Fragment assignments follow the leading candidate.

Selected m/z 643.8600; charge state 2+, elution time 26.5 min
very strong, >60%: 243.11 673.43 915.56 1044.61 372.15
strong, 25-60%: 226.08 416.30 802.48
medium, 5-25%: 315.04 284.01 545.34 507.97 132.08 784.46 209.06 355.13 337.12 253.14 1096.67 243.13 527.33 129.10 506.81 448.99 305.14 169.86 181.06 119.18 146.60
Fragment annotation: y3 +RLK (416.30); y4 +E (545.34); y5 +K (673.43); y6 +E (802.48); y7 +L (915.56); y8 +E (1044.61); b2 +NQ (243.11); b3 +E (372.15); y1-18 (129.10); y4-18 (527.33); y6-18 (784.46); b2-17 (226.08); b3-17 (355.13)
Best match: NQELEKERLK (prob. 0.99)
Mods: none
Formula: C54H95N17O19
Matched intensity: 73%
Bonds covered: 6 of 9
Species: Homo sapiens
Precursor neutral mass: 1285.705 Da

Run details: The material is from Homo sapiens. Enzyme used for proteolysis: trypsin. MS2 fragmentation method: HCD.